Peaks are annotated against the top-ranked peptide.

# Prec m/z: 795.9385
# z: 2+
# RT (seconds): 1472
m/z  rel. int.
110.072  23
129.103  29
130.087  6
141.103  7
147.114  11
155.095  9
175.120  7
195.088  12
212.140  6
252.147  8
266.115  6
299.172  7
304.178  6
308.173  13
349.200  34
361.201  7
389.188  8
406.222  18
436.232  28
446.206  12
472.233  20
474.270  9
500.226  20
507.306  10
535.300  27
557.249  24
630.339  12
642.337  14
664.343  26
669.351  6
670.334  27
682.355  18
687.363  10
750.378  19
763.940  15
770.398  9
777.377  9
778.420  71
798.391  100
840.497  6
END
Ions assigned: 110.07 is Imm-H; 129.10 is y1-H2O; 130.09 is y1-NH3; 147.11 is y1; 763.94 is p-CH4SO++; 840.50 is y8
Interpretation: KFM(ox)SQLHALTTGIK, probability 0.60
Observed mass: 1589.862 Da

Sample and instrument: Proteins were digested with trypsin. Fragmented by HCD.